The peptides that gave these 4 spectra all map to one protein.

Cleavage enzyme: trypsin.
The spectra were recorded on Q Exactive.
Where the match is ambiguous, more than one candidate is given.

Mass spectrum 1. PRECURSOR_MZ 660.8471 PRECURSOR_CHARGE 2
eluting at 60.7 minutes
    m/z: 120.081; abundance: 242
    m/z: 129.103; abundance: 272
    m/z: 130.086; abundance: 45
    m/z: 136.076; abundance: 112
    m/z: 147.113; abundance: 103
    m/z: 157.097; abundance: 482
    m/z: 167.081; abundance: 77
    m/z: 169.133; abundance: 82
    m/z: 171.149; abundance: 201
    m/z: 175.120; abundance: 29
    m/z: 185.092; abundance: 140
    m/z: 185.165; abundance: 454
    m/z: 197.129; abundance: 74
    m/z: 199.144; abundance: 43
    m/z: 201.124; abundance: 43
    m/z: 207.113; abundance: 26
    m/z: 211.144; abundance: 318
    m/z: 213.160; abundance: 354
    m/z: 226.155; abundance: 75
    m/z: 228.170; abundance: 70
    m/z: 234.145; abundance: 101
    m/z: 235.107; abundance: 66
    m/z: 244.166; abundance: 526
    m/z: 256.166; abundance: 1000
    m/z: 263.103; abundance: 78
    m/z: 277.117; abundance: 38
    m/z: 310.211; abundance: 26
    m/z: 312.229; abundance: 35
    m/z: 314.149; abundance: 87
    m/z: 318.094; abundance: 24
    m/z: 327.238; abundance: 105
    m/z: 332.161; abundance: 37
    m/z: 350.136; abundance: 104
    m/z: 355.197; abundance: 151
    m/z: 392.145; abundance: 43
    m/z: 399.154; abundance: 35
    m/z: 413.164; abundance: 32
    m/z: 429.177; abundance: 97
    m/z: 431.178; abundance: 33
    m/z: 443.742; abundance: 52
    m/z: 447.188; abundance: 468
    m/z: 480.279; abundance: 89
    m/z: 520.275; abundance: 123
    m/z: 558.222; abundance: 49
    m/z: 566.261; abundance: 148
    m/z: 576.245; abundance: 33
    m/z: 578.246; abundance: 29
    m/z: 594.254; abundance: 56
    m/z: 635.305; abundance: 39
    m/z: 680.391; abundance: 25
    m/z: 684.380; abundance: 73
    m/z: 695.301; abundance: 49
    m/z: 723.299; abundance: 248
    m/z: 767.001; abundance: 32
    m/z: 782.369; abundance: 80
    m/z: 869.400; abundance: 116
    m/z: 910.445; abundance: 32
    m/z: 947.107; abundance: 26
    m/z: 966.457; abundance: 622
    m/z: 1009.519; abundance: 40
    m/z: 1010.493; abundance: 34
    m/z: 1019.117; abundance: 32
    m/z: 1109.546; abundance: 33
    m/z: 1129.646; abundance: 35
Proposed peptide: VGVVPSFDFEPK
Reliability: very strong
Annotation: 256.166 is b3, 966.457 is y8, 244.166 is y2, 157.097 is b2, 447.188 is internal-PSFD, 129.103 is a2, 723.299 is internal-PSFDFE, 120.081 is imm F, 171.149 is internal-VV-CO, 355.197 is y3-H2O, 185.092 is internal-PS, 520.275 is y4, 869.400 is y7, 350.136 is internal-SFD, 147.113 is y1, 314.149 is internal-PSF-H2O, 169.133 is internal-VP-CO, 782.369 is y6, 263.103 is internal-FD, 167.081 is internal-PS-H2O, 226.155 is y2-H2O, 197.129 is internal-VP, 228.170 is a3, 235.107 is internal-SF, 594.254 is internal-PSFDF, 130.086 is y1-NH3, 392.145 is internal-DFE, 199.144 is internal-VV, 635.305 is y5, 277.117 is internal-FE, 332.161 is internal-PSF, 207.113 is internal-SF-CO

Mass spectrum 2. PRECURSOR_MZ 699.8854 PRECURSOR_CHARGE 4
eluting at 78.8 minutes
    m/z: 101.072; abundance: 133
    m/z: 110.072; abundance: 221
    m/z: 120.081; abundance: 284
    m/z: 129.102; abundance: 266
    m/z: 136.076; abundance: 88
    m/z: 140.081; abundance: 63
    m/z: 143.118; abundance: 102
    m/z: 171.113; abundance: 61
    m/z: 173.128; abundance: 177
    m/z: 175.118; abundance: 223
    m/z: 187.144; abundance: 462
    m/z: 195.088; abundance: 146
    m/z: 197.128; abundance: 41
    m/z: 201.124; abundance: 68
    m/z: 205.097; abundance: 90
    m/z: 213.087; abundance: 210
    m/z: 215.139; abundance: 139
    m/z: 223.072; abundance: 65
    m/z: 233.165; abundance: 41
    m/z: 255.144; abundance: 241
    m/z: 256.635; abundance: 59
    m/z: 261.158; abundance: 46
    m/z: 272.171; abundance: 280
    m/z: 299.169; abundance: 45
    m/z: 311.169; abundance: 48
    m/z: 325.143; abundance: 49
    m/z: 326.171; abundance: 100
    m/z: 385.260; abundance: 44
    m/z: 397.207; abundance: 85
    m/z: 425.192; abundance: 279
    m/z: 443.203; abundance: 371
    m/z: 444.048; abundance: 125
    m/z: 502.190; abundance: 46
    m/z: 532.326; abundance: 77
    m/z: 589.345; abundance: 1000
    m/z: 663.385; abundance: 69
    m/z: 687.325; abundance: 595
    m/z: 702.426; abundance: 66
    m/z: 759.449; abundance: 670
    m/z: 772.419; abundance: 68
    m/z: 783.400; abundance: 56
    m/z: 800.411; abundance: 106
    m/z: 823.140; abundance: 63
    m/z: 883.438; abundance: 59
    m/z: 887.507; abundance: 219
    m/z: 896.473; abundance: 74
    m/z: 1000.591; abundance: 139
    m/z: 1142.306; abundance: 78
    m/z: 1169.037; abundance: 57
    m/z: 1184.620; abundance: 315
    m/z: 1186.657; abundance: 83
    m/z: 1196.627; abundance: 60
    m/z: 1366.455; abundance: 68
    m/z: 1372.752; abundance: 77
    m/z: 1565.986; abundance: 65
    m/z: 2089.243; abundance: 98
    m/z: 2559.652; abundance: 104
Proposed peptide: HGFTPFITPDIAKEEILQGIGFIPR
Reliability: very strong
Annotation: 589.345 is y5, 759.449 is y7, 687.325 is b6, 187.144 is internal-IT-CO, 443.203 is b4, 120.081 is imm F, 272.171 is y2, 425.192 is b4-H2O, 255.144 is y2-NH3, 175.118 is y1, 110.072 is imm H, 887.507 is y8, 213.087 is internal-PD, 195.088 is b2, 1000.591 is y9, 215.139 is internal-IT, 101.072 is imm Q, 800.411 is b7, 143.118 is internal-GI-CO, 326.171 is internal-PDI, 205.097 is internal-GF, 397.207 is internal-PDIA, 532.326 is y4, 772.419 is a7, 702.426 is y6, 171.113 is internal-GI, 883.438 is b8-H2O, 261.158 is internal-FI, 299.169 is internal-LQG, 385.260 is y3, 233.165 is internal-FI-CO, 197.128 is internal-IT-H2O

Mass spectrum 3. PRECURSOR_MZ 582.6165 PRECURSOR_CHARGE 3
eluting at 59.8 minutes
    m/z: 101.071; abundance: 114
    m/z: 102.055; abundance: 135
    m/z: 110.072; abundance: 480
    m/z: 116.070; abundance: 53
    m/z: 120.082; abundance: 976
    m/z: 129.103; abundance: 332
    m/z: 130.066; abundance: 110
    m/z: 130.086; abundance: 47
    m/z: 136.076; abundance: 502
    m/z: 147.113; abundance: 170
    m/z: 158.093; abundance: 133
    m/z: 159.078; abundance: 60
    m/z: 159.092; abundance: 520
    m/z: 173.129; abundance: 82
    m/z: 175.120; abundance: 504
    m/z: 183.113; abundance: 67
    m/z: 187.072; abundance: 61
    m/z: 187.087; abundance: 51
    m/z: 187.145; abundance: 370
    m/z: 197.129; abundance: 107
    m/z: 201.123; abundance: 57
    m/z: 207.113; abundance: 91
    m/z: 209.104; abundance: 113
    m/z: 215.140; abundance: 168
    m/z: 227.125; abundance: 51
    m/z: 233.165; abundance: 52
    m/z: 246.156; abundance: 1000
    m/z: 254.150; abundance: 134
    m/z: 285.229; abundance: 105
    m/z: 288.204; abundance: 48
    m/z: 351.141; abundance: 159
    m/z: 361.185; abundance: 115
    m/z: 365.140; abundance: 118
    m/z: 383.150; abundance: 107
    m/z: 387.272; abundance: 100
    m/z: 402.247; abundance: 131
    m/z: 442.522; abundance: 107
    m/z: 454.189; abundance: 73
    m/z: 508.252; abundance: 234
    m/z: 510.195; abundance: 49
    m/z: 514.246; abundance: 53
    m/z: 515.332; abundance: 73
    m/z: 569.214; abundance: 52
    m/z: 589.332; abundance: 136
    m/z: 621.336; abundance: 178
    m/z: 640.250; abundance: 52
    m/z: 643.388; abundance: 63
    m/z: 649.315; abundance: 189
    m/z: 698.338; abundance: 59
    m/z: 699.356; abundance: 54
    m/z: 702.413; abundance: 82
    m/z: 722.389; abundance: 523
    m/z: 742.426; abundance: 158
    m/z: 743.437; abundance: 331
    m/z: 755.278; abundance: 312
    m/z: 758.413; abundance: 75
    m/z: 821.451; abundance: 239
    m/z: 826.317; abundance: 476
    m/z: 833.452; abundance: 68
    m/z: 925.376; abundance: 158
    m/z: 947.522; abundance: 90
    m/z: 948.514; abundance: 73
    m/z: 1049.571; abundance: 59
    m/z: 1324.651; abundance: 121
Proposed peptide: NMHADADAVVTLFDAR
Reliability: very strong
Annotation: 246.156 is y2, 120.082 is imm F, 722.389 is y6, 175.120 is y1, 110.072 is imm H, 826.317 is b8, 187.145 is internal-TL-CO, 755.278 is b7, 821.451 is y7, 508.252 is y4, 621.336 is y5, 215.140 is internal-TL, 925.376 is b9, 158.093 is y1-NH3, 365.140 is b3-H2O, 361.185 is y3, 209.104 is internal-HA, 383.150 is b3, 197.129 is internal-TL-H2O, 173.129 is internal-VT-CO, 454.189 is b4, 183.113 is internal-VT-H2O, 187.072 is internal-AD, 159.078 is internal-AD-CO, 201.123 is internal-VT, 640.250 is b6, 569.214 is b5

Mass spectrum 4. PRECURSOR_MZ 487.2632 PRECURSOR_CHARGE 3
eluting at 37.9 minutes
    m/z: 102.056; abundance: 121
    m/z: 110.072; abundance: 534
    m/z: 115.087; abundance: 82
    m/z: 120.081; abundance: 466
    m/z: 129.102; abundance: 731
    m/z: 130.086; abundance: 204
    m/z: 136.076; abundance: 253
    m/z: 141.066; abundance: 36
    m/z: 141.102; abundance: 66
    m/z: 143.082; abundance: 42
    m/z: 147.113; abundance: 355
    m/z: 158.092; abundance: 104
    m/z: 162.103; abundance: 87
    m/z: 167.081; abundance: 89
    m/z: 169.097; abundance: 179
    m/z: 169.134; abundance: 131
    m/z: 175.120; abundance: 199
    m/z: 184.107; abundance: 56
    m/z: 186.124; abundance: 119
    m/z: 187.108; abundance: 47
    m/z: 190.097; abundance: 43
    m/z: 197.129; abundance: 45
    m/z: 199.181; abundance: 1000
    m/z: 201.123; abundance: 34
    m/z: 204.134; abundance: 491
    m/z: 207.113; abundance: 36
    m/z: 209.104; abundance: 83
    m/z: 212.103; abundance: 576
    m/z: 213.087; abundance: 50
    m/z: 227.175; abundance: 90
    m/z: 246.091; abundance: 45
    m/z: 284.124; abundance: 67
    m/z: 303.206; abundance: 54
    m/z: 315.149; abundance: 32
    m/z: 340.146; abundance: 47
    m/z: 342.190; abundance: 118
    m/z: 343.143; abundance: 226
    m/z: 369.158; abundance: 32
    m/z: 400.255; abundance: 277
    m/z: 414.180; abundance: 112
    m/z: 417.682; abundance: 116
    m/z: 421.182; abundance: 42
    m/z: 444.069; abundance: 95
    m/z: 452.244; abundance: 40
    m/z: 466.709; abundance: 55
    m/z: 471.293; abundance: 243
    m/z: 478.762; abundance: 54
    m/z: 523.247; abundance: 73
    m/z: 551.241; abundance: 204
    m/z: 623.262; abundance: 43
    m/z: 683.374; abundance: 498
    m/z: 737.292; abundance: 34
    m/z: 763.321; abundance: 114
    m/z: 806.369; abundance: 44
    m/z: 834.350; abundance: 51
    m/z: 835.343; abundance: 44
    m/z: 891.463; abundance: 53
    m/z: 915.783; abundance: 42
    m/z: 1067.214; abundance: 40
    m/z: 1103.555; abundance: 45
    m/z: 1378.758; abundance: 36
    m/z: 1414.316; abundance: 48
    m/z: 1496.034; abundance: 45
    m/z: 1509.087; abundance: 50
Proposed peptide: LIPNMAHPDAPVGK
Reliability: very strong
Annotation: 199.181 is a2, 129.102 is y1-H2O, 212.103 is internal-PN, 110.072 is imm H, 683.374 is y7, 204.134 is y2, 147.113 is y1, 400.255 is y4, 471.293 is y5, 343.143 is internal-PNM, 551.241 is internal-PNMAH, 130.086 is y1-NH3, 169.097 is internal-AP, 169.134 is internal-PV-CO, 186.124 is y2-H2O, 342.190 is y7++, 414.180 is internal-PNMA, 227.175 is b2, 209.104 is internal-AH, 284.124 is internal-PDA, 141.102 is internal-AP-CO, 184.107 is internal-PN-CO, 303.206 is y3, 891.463 is y9, 213.087 is internal-PD, 340.146 is internal-MAH, 187.108 is y2-NH3, 246.091 is internal-NM, 197.129 is internal-PV, 421.182 is internal-AHPD

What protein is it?
Serine--tRNA ligase (serS, A0A0B7GRK3, Treponema phagedenis).

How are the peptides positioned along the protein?
NMHADADAVVTLFDAR (26-41), LIPNMAHPDAPVGK (105-118), VGVVPSFDFEPK (129-140), HGFTPFITPDIAKEEILQGIGFIPR (190-214).

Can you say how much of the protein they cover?
Residues covered: 67; residues in the protein: 429; coverage: 16%.